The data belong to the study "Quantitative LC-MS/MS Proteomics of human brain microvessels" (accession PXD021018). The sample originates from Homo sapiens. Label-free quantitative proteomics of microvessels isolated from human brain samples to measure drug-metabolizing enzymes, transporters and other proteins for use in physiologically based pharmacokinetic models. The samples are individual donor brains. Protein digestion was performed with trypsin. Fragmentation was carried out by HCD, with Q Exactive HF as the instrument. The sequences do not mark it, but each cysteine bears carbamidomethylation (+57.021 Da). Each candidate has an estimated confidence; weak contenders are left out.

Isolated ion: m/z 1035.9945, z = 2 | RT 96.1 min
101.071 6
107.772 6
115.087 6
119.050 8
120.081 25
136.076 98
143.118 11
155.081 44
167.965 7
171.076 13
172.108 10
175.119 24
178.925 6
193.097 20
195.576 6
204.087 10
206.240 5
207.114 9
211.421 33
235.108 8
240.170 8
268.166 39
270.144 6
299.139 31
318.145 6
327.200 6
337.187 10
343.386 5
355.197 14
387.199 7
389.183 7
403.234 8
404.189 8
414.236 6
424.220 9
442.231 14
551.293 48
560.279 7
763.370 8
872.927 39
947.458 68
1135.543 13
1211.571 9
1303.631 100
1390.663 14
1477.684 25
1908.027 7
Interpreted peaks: y1 +R 175.119, y5 551.293, y7 +PD 763.370, y9 +PS 947.458, y11 +TS 1135.543, y13 +PA 1303.631, y14 +S 1390.663, y15 +S 1477.684, y18++ +PGL 872.927, a2 299.139, int. PG 155.081, int. PGL 268.166, int. PAT 270.144, int. YPG 318.145, int. PGLS 355.197, int. PGLSS 442.231, imm F 120.081, imm Y 136.076
Potential peptides: {"YYPGLSSPATSPSPDSAAFR": 0.90}
PTMs: none; Formula: C93H135N23O31; Mass error: +2.4 ppm; Cleavages seen: 9 of 19; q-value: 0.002; From protein: Tensin-1 (TNS1, Q9HBL0); Protein positions: 1463-1482; Measured neutral mass: 2069.974 Da; Specificity: one end was not made by the enzyme; Order not fixed by the main ion series: P3-L5, P8-A9, T10-S11, P12-S13, P14-D15, S16-F19